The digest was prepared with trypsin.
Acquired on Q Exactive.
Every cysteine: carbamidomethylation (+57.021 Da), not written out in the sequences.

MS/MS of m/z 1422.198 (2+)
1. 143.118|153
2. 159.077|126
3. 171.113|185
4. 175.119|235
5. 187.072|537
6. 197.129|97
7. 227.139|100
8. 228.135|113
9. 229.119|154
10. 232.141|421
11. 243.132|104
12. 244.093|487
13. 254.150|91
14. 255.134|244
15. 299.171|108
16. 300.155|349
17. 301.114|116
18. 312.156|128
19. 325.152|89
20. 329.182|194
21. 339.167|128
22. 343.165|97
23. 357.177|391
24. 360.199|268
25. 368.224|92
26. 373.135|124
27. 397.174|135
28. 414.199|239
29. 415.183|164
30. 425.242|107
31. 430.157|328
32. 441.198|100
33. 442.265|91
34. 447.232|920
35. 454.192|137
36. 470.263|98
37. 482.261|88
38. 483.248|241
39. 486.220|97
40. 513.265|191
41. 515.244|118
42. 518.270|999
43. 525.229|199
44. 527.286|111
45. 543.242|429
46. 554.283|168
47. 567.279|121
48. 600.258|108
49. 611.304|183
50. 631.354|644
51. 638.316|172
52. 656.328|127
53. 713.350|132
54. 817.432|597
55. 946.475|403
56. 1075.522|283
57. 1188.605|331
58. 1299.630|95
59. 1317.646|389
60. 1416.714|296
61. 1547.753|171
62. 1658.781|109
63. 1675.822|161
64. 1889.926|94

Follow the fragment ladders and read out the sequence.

The precursor m/z of 1422.198 at charge 2+ translates to a neutral mass of 2842.381 Da.

y series | from C-terminus | start H2O + H+ (19.018):
y1 175.119: +156.101 = R
y2 232.141: +57.022 = G
y3 360.199: +128.058 = Q
y4 447.232: +87.033 = S
y5 518.270: +71.038 = A
y6 631.354: +113.084 = L/I
y7 817.432: +186.078 = W
y8 946.475: +129.043 = E
y9 1075.522: +129.047 = E
y10 1188.605: +113.083 = L/I
y11 1317.646: +129.041 = E
y12 1416.714: +99.068 = V
y13 1547.753: +131.039 = M
y14 1675.822: +128.069 = Q
Step from the last y ion to MH+: 1167.57 = unidentified residues

b ions read from the N-terminal end; the starting point is a proton (1.007):
b(n) 187.072: +186.065 = a gap that may be W, or A + D, or E + G (this step gives no order)
b(n) 300.155: +113.083 = L/I
b(n) 415.183: +115.028 = D
b(n) 486.220: +71.037 = A
b(n) 543.242: +57.022 = G
b(n) 656.328: +113.086 = L/I
b(n) 713.350: +57.022 = G

Between the cleavages of b 713.350 and y 1675.822, by the precursor mass: 455.22 = unidentified residues

The steps fix [186.065]LDAGLG[455.22]QMVELEEWLASQGR, where a mass stands for residues that they leave open. L = Leu or Ile.

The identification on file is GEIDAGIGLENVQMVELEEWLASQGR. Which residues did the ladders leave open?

Gap 186.065 -> GE (186.064)
Gap 455.22 -> LENV (455.238)
Total: 2842.381 Da calculated, 2842.381 Da from the precursor.

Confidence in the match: high, 99%
Peak identities: y5 518.270 | y4 447.232 | y6 631.354 | y7 817.432 | b2 187.072 | internal EN 244.093 | b6 543.242 | y2 232.141 | y8 946.475 | internal LEN 357.177 | y11 1317.646 | b3 300.155 | y10 1188.605 | y12 1416.714 | y9 1075.522 | y3 360.199 | internal GLEN 414.199 | y1 175.119 | b6-H2O 525.229 | internal GI 171.113 | b7-H2O 638.316 | y13 1547.753 | b4 415.183 | y14 1675.822 | internal ID 229.119 | internal GI-CO 143.118 | b4-H2O 397.174 | b8 713.350 | internal LEN-H2O 339.167 | b7 656.328 | a2 159.077 | a6 515.244 | internal VQ 228.135 | y14-NH3 1658.781 | internal AGIG 299.171 | internal EI 243.132 | b5 486.220 | y11-H2O 1299.630